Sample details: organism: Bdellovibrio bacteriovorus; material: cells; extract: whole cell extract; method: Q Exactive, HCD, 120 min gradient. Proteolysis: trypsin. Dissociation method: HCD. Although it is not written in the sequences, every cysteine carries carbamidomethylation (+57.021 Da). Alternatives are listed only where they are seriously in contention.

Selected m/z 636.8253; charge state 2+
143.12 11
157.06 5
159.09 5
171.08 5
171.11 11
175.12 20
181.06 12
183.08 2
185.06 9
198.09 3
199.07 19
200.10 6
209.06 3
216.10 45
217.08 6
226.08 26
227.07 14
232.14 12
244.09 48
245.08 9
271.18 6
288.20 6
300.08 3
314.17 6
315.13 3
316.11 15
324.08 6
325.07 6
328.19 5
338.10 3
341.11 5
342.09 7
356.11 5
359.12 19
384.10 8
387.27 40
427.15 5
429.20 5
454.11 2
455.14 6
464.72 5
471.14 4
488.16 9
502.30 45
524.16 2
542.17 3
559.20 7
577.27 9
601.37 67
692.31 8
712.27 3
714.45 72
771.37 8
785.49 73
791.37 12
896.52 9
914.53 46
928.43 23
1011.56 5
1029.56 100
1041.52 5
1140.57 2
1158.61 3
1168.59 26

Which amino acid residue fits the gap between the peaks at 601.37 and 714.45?
For a gap of 113.08, the match is leucine or isoleucine (L/I), with residue mass 113.08.

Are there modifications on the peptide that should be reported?
No.

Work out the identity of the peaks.
y1+ 175.12
y2+ 288.20
y3+ 387.27
y4+ 502.30
y5+ 601.37
y6+ 714.45
y7+ 785.49
y8+ 914.53
y9+ 1029.56
y10+ 1158.61
b2+ 244.09
b3+ 359.12
b4+ 488.16
b5+ 559.20
y2-NH3+ 271.18
y8-H2O+ 896.52
b2-H2O+ 226.08
b2-NH3+ 227.07
b3-H2O+ 341.11
b3-NH3+ 342.09
b4-NH3+ 471.14
b5-NH3+ 542.17
a2+ 216.10
int ED-CO 217.08
int ED 245.08
int EAL 314.17
int DEA 316.11
int LVD 328.19
int DEAL 429.20

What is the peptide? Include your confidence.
{"NEDEALVDVLR": 0.99}

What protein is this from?
Leucine dehydrogenase (AZI87_12035, A0A161PS27, Bdellovibrio bacteriovorus), residues 56 to 66 (other genes whose proteins hold it: 3).

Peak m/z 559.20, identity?
You are looking at b5+ at m/z 559.20, which corresponds to the first 5 residues (NEDEA), charge 1+.

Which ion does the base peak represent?
The peak at m/z 1029.56 is y9+: the last 9 residues (DEALVDVLR), charge 1+.

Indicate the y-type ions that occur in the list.
y1, y2, y3, y4, y5, y6, y7, y8, y9 and y10.